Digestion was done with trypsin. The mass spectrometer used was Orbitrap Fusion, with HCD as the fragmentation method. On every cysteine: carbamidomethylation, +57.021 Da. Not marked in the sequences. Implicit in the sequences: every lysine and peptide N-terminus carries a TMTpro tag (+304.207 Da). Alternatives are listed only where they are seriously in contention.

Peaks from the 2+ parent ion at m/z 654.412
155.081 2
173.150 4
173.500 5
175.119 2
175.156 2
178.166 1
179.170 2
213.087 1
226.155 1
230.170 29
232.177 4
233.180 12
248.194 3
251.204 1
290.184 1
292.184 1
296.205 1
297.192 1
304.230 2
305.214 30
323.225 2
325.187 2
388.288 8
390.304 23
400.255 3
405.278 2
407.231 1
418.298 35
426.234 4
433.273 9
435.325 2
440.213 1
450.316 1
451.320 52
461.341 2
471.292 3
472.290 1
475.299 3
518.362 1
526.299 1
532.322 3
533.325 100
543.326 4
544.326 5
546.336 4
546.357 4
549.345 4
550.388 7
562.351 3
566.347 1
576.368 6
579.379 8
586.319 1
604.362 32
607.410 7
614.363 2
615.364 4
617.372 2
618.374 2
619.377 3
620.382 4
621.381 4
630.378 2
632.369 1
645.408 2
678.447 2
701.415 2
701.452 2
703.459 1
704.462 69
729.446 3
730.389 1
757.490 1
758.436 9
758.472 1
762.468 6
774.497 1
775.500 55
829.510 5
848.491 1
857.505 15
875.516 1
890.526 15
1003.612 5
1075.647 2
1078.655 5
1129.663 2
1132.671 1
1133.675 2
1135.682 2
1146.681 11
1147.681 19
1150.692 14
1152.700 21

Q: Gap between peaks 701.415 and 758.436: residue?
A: Between the peaks lies a gap of 57.021, matching glycine (G), for which the residue mass is 57.021.

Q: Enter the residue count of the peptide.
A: It has 7 residues.

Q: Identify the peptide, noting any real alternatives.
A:
1) IDAPGVK (99%)

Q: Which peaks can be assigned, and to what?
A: 533.325 is b2; 704.462 is y4; 775.500 is y5; 451.320 is y1; 418.298 is b1; 604.362 is b3; 305.214 is tag ion; 390.304 is a1; 890.526 is y6; 857.505 is b6; 758.436 is b5; 607.410 is y3; 550.388 is y2; 576.368 is a3; 829.510 is a6; 701.415 is b4; 645.408 is parent-H2O²⁺; 155.081 is int PG; 325.187 is int APGV; 758.472 is y5-NH3

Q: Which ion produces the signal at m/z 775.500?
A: The signal at m/z 775.500 corresponds to y5, namely the last 5 residues (APGVK), charge 1+.

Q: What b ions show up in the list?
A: b1, b2, b3, b4, b5 and b6.